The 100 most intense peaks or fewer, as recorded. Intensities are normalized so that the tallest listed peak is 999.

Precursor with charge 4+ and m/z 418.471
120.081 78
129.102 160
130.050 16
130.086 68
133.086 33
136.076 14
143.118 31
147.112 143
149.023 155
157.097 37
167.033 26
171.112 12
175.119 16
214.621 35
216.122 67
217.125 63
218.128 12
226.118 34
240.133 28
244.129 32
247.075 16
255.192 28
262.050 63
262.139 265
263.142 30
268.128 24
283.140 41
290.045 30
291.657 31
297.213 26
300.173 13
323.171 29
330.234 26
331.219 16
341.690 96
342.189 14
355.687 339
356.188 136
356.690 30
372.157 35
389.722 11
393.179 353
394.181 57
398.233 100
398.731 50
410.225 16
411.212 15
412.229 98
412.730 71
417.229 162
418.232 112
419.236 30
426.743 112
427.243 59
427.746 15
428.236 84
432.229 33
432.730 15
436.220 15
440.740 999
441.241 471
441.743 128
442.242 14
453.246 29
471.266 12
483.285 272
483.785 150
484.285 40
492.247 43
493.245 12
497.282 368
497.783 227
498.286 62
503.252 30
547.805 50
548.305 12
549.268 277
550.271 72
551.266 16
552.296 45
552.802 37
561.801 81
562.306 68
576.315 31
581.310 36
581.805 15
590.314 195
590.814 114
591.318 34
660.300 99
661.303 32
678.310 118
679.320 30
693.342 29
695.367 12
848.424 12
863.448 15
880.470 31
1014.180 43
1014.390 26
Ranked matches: {"RRDPGQLGLEGVMDK": 0.99}
PTMs: none
Molecular formula: C69H119N23O23S
Monoisotopic mass: 1669.8570 Da
Cleavages seen: 11 of 14
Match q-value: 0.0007
Protein match: Zinc-dependent metalloprotease, MMP subfamily 2 (CCNA_03467, A0A0H3CF07)
Protein positions: 703-717
Taxon: Caulobacter vibrioides
Measured neutral mass: 1669.855 Da
Labelled peaks: 147.112 (y1) | 262.139 (y2) | 393.179 (y3) | 492.247 (y4) | 549.268 (y5) | 678.310 (y6) | 428.236 (b3) | 214.621 (b3 2+) | 291.657 (b5 2+) | 355.687 (b6 2+) | 412.229 (b7 2+) | 880.470 (b8) | 440.740 (b8 2+) | 497.282 (b9 2+) | 561.801 (b10 2+) | 590.314 (b11 2+) | 129.102 (y1-H2O) | 130.086 (y1-NH3) | 244.129 (y2-H2O) | 660.300 (y6-H2O) | 410.225 (b3-H2O) | 411.212 (b3-NH3) | 693.342 (b6-NH3) | 863.448 (b8-NH3) | 432.229 (b8-NH3 2+) | 581.310 (b11-H2O 2+) | 143.118 (int LG-CO) | 157.097 (int GV) | 171.112 (int LG) | 247.075 (int MD) | 283.140 (int PGQ) | 453.246 (int PGQLG) | 263.142 (y2 M+1) | 356.188 (b6 2+ M+1) | 356.690 (b6 2+ M+2) | 394.181 (y3 M+1) | 412.730 (b7 2+ M+1) | 432.730 (b8-NH3 2+ M+1) | 441.241 (b8 2+ M+1) | 441.743 (b8 2+ M+2) | 442.242 (b8 2+ M+3) | 497.783 (b9 2+ M+1) | 498.286 (b9 2+ M+2) | 550.271 (y5 M+1) | 562.306 (b10 2+ M+1) | 590.814 (b11 2+ M+1) | 591.318 (b11 2+ M+2) | 661.303 (y6-H2O M+1)

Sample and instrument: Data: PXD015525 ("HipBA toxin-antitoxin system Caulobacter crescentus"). Organism of origin: Caulobacter vibrioides NA1000. Conditions of this sample: strain: NA1000; material: cells; genotype: wild type; time: exponential phase; medium: PYE; extract: SCX fraction, IMAC phosphopeptide enrichment. The peptides result from digestion with trypsin. Instrument: Q Exactive; fragmentation: HCD.